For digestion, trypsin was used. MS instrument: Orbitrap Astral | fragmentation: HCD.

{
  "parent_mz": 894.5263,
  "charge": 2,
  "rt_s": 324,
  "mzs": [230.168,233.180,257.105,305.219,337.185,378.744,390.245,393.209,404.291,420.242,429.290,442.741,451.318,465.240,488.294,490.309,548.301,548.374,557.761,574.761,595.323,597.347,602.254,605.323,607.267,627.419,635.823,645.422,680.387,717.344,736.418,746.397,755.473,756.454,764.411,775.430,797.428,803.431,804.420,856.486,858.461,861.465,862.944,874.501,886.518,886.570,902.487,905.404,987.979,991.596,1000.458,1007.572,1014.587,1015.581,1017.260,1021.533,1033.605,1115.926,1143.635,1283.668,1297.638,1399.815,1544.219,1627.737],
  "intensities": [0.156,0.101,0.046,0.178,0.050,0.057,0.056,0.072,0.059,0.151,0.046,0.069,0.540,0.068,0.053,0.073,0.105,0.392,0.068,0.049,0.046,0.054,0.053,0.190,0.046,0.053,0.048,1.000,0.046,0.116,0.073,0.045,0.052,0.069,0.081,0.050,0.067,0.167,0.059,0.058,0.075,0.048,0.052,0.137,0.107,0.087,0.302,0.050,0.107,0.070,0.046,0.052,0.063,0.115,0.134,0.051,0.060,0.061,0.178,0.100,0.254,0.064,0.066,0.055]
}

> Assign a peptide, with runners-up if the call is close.
[TMTpro]-DQGPTVLQPPK[TMTpro], 99%

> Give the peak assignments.
- y1, 451.318
- y2, 548.374
- y3, 645.422
- y5, 886.570
- b1, 420.242
- b2, 548.301
- b3, 605.323
- b5, 803.431
- b6, 902.487
- b7, 1015.581
- b8, 1143.635
- y3-H2O, 627.419
- y4-H2O, 755.473
- y4-NH3, 756.454
- a5, 775.430
- a6, 874.501

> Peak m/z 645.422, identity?
The m/z 645.422 peak is y3, meaning the last 3 residues (PPK), charge 1+.

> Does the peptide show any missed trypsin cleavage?
No site was missed.

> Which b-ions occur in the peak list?
b1, b2, b3, b5, b6, b7 and b8.

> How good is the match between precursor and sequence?
Error -3.2 ppm vs. calculated m/z 894.5292.